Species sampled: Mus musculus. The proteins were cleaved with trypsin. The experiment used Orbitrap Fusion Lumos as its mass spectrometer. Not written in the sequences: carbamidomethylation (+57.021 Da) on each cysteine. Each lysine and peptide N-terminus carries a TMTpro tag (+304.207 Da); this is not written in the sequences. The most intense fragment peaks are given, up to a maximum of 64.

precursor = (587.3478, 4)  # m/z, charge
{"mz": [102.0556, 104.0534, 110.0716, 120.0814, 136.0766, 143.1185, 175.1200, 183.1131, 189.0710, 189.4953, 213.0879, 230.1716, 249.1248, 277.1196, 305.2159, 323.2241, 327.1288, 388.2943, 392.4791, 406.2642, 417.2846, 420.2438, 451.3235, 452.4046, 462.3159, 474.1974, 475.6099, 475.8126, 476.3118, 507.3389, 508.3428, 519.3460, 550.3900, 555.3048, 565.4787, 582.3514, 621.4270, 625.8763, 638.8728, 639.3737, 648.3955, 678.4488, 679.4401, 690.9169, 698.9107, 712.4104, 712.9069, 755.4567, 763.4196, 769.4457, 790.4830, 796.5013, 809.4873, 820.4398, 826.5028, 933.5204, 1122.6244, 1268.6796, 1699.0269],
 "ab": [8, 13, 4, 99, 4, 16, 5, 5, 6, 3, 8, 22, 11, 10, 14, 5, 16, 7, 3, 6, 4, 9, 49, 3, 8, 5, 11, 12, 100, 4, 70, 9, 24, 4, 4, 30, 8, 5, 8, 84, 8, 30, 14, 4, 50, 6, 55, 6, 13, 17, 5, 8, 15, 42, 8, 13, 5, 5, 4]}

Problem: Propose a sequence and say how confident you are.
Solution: DVKPDNFLMGLGK (near certain, 99%)

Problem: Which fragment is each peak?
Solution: imm. M (104.0534), imm. F (120.0814), int MG (189.0710), int PD (213.0879), intact tag (305.2159), int PDN (327.1288), b1 (420.2438), y1 (451.3235), int PDNF (474.1974), b3 2+ (476.3118), y2 (508.3428), b5 2+ (582.3514), y3 (621.4270), b6 2+ (639.3737), y4 (678.4488), b7 2+ (712.9069), b8 2+ (769.4457), y5 (809.4873)

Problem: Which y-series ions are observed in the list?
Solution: y1, y2, y3, y4 and y5.

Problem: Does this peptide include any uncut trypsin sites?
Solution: No missed sites.

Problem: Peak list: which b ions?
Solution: b1, b3, b5, b6, b7 and b8.